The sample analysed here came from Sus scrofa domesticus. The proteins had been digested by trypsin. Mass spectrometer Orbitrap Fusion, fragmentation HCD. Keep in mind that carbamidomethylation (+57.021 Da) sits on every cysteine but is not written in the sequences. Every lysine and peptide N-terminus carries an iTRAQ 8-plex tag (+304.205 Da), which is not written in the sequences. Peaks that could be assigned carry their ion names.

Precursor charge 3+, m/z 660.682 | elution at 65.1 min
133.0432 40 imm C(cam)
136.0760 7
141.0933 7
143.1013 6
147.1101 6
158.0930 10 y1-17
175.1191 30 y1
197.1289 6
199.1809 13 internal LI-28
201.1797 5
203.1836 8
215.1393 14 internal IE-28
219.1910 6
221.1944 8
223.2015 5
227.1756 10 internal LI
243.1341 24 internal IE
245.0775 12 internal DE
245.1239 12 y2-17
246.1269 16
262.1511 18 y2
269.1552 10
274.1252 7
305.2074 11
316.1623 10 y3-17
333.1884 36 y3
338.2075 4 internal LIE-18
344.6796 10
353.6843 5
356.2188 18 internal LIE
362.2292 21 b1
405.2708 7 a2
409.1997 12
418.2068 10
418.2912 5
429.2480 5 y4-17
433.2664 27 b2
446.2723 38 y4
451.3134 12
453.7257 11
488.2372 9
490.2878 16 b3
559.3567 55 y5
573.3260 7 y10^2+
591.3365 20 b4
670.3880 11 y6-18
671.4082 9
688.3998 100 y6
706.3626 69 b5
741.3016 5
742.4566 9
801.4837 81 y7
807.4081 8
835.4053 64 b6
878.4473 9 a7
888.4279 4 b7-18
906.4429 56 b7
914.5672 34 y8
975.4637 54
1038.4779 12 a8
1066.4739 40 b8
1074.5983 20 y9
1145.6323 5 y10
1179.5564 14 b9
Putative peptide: GAGTDEACLIEILASR
Confidence: secure
Theoretical neutral mass: 1979.0300 Da | Precursor neutral mass: 1979.024 Da | Residues the ladder does not order: none